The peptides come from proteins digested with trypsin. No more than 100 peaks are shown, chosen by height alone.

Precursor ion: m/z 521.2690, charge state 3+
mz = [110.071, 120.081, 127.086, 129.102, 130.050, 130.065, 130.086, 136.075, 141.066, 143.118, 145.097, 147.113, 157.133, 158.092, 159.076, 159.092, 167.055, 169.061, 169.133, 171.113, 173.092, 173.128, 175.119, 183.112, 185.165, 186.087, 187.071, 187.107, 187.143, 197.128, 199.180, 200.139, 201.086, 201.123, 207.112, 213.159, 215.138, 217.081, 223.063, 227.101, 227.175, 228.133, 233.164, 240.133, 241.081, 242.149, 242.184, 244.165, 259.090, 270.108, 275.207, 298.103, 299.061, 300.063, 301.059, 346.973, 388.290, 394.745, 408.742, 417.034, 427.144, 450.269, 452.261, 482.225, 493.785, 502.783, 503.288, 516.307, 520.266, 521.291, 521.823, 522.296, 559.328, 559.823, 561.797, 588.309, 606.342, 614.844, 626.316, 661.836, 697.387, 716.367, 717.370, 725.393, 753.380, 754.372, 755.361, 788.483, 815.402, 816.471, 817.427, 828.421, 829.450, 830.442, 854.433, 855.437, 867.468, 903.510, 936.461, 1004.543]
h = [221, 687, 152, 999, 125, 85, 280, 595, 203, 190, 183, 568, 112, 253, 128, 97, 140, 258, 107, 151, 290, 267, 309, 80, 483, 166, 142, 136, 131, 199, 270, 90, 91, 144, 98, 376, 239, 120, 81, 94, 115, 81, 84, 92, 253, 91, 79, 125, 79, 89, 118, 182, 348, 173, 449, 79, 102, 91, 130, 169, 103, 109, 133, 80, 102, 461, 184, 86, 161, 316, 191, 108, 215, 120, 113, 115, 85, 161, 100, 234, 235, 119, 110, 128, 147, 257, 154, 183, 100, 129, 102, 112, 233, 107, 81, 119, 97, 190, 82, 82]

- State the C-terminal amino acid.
  K, lysine.

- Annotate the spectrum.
  y1-H2O (129.102), y1-NH3 (130.086), y1 (147.113), a2 (159.076), b2-H2O (169.061), b2 (187.071), y2 (275.207), b3-H2O (298.103), y3 (388.290), y7(2+) (394.745), b4-H2O (427.144), y8(2+) (452.261), y9-H2O(2+) (493.785), y9(2+) (502.783), y9(2+) 13C (503.288), y10(2+) (559.328), y11-H2O(2+) (614.844), y7 (788.483), y8 (903.510), y9 (1004.543)

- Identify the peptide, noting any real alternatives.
  EGEELTDSAEILKK (prob. 99%)